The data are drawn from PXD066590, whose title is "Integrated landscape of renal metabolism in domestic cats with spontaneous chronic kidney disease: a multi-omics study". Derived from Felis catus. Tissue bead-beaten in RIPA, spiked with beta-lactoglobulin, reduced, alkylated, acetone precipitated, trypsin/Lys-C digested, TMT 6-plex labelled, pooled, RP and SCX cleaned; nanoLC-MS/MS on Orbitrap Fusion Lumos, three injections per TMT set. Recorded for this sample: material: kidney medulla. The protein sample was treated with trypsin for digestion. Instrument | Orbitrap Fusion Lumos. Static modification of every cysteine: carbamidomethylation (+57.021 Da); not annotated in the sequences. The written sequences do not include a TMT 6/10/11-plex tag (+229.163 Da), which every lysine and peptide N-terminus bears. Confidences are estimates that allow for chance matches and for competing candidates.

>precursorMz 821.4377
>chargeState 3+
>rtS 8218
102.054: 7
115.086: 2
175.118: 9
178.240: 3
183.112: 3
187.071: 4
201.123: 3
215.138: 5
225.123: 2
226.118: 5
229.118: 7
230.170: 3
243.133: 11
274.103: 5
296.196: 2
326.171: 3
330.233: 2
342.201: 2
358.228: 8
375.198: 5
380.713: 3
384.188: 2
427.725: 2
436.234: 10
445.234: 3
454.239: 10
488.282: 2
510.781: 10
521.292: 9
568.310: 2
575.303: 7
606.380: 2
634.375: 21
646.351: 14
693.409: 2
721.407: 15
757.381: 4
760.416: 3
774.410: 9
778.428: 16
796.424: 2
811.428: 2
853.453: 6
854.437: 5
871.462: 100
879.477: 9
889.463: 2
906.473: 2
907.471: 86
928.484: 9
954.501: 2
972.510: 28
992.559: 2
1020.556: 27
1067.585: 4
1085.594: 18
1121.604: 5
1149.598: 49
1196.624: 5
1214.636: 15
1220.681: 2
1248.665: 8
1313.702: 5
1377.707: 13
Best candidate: QYLSGELEVELTPQGTLAER [99%]
Error: +0.4 ppm
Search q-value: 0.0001
Measured neutral mass: 2461.291 Da
Explained peaks:
871.462: y8
907.471: b6
1149.598: b8
972.510: y9
1020.556: b7
634.375: b3
1085.594: y10
778.428: b5
1214.636: y11
721.407: b4
646.351: y6
1377.707: b10
243.133: internal EL
436.234: y8^2
521.292: b2
879.477: a6
774.410: y7
175.118: y1
358.228: b1
1248.665: b9
229.118: internal EV
102.054: imm. E
853.453: y8-18
1313.702: y12
226.118: internal PQ
1121.604: a8
274.103: internal SGE
215.138: internal LT
854.437: y8-17
1196.624: y11-18
375.198: y3
1067.585: y10-18
187.071: internal GE
757.381: y7-17
201.123: internal LS
230.170: cleaved tag
183.112: internal LS-18
760.416: b5-18
889.463: b6-18
992.559: a7
606.380: a3
427.725: y8-17^2
330.233: a1
384.188: internal TPQG
342.201: internal LEV
488.282: y4
225.123: internal EL-18
568.310: internal PQGTLA
693.409: a4
954.501: y9-18